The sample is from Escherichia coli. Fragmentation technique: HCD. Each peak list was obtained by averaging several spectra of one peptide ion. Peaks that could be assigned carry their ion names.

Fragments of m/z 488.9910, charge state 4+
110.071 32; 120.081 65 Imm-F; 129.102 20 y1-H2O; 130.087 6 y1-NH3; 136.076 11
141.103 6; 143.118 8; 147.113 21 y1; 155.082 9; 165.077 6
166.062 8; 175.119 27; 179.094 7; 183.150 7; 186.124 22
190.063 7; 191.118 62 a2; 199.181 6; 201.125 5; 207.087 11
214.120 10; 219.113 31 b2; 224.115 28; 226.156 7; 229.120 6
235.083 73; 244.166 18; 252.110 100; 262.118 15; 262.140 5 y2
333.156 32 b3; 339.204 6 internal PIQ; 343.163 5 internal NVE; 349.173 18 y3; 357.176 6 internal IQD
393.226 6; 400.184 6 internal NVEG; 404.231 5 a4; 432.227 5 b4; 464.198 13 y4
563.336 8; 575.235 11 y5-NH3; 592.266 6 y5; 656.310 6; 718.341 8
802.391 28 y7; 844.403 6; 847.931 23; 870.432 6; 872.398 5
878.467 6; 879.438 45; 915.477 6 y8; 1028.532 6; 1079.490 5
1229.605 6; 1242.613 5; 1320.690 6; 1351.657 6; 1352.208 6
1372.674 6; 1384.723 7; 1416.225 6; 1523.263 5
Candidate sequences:
1) AFNVEGIFC(cam)LPIQDSDK | secure
Mods: carbamidomethylation on C9
Chemical formula: C87H133N21O28S
Backbone bonds with an ion: 10 of 16